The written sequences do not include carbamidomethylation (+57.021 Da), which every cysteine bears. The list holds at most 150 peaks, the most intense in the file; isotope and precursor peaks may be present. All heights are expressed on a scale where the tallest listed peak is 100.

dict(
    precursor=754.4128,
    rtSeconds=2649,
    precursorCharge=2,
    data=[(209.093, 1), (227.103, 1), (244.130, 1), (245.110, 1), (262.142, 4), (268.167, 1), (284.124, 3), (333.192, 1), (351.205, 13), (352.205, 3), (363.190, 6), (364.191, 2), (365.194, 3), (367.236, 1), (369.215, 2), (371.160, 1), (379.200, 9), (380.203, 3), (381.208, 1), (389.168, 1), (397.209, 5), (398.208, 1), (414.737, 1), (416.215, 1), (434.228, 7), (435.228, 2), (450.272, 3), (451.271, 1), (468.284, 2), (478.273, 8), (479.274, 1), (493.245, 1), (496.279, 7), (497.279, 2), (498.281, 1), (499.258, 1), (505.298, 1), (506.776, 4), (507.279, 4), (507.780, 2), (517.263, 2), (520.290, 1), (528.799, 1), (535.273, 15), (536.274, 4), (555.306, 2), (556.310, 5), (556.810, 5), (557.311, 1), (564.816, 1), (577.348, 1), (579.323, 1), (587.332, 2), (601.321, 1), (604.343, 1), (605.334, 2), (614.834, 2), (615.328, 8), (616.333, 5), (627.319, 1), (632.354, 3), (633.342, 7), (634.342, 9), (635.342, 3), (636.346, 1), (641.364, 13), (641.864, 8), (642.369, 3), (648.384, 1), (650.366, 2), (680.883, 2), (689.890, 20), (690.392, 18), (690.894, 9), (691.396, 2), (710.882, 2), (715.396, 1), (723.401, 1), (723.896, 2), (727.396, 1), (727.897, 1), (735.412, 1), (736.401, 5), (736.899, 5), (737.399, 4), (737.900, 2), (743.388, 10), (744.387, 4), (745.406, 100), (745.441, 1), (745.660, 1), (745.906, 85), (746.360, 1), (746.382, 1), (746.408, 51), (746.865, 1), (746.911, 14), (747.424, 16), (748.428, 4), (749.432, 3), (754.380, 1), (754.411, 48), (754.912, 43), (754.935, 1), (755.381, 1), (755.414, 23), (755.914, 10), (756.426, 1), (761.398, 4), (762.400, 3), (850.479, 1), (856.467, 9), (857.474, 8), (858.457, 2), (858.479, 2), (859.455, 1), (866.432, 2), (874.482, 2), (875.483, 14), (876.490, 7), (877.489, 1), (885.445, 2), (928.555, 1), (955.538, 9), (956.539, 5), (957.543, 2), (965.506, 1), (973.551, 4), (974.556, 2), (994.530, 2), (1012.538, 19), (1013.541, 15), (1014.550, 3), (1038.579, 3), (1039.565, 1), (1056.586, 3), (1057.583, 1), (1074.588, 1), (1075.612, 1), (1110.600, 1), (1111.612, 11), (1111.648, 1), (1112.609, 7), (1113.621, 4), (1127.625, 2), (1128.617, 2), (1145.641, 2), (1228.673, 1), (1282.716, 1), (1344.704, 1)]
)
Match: EPGIVHQLVTATDK [high, 99%]
Mods: none; Molecular formula: C66H110N18O22; Calculated monoisotopic mass: 1506.8042 Da; Share of listed intensity explained: 89%
Ions assigned: y2 +DK at 262.142, y3 +T at 363.190, y4 +A at 434.228, y5 +T at 535.273, y6 +V at 634.342, y7 +L at 747.424, y8 +Q at 875.483, y9 +H at 1012.538, y9++ at 506.776, y10 +V at 1111.612, y10++ at 556.310, y12++ +GI at 641.364, y13++ +P at 689.890, b2 +EP at 227.103, b3 +G at 284.124, b4 +I at 397.209, b5 +V at 496.279, b6 +H at 633.342, b7 +Q at 761.398, b8 +L at 874.482, b9 +V at 973.551, b10 +T at 1074.588, b11 +A at 1145.641, y2-H2O at 244.130, y2-NH3 at 245.110, y4-H2O at 416.215, y5-H2O at 517.263, y8-NH3 at 858.457, y9-H2O at 994.530, y11-NH3++ at 604.343, y12-H2O++ at 632.354, y13-H2O++ at 680.883, b2-H2O at 209.093, b4-H2O at 379.200, b5-H2O at 478.273, b6-H2O at 615.328, b7-H2O at 743.388, b8-H2O at 856.467, b9-H2O at 955.538, b10-H2O at 1056.586, b10-H2O++ at 528.799, b11-H2O at 1127.625, b11-NH3++ at 564.816, b12-H2O at 1228.673, b12-H2O++ at 614.834, a4 at 369.215, a5 at 468.284, precursor-H2O++ at 745.406, precursor++ at 754.411, internal PGI at 268.167, internal VHQ at 365.194, internal PGIV at 367.236, internal TATD at 389.168, y3 iso1 at 364.191, b4-H2O iso1 at 380.203, b4-H2O iso2 at 381.208, b4 iso1 at 398.208, y4 iso1 at 435.228, b5-H2O iso1 at 479.274, b5 iso1 at 497.279, y9++ iso1 at 507.279, y9++ iso2 at 507.780, y5 iso1 at 536.274, y10++ iso1 at 556.810, y10++ iso2 at 557.311, b6-H2O iso1 at 616.333, y6 iso1 at 635.342, y6 iso2 at 636.346, y12++ iso1 at 641.864, y12++ iso2 at 642.369, y13++ iso1 at 690.392, y13++ iso2 at 690.894, y13++ iso3 at 691.396, b7-H2O iso1 at 744.387, precursor-H2O++ iso1 at 745.906, precursor-H2O++ iso2 at 746.408, precursor-H2O++ iso3 at 746.911, y7 iso1 at 748.428, y7 iso2 at 749.432, precursor++ iso1 at 754.912, precursor++ iso2 at 755.414, precursor++ iso3 at 755.914, b7 iso1 at 762.400, b8-H2O iso1 at 857.474, b8-H2O iso2 at 858.479, y8-NH3 iso1 at 859.455, y8 iso1 at 876.490, y8 iso2 at 877.489, b9-H2O iso1 at 956.539, b9-H2O iso2 at 957.543, b9 iso1 at 974.556, y9 iso1 at 1013.541, y9 iso2 at 1014.550, b10-H2O iso1 at 1057.583, y10 iso1 at 1112.609, y10 iso2 at 1113.621

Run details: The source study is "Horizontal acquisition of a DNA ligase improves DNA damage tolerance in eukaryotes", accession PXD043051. Material from Adineta vaga was analysed. Sample details: material: whole animal soluble protein extract. Protease used: trypsin. Recorded on timsTOF Pro.